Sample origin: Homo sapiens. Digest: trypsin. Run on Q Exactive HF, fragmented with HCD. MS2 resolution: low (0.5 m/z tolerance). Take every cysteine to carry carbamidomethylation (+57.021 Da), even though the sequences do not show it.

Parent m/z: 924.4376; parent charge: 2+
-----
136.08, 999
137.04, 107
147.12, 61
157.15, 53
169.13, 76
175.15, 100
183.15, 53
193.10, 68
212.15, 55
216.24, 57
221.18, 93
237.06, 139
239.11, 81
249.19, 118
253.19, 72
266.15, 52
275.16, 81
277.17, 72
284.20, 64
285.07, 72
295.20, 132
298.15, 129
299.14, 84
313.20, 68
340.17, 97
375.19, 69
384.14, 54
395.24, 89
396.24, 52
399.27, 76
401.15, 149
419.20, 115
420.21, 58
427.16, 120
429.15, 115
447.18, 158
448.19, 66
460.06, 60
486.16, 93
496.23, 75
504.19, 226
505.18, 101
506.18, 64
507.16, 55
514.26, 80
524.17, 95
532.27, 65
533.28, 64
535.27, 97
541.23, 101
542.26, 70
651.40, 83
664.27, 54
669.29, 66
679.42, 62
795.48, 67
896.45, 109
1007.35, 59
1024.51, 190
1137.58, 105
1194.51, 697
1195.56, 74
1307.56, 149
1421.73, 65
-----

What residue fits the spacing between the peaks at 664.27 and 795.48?
Gap of 131.21 observed, consistent with residue mass 131.04 for methionine (M).

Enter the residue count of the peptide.
Residue count: 16.

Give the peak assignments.
y1 at 175.15 | a3 at 285.07 | b3-H2O at 295.20 | b3 at 313.20 | y3 at 375.19 | a4 at 399.27 | b4 at 427.16 | b5-NH3 at 524.17 | y4 at 535.27 | b5 at 541.23 | y5 at 664.27 | y6 at 795.48 | y7 at 896.45 | y8-NH3 at 1007.35 | y8 at 1024.51 | y9 at 1137.58 | y10 at 1194.51 | y10 M+1 at 1195.56 | y11 at 1307.56 | y12 at 1421.73

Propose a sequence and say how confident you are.
- PSQNNIGIQTMECSLR 0.99

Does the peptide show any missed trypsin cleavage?
No missed cleavages.

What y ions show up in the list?
y1, y3, y4, y5, y6, y7, y8, y9, y10, y11 and y12.

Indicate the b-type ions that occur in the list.
b3, b4 and b5.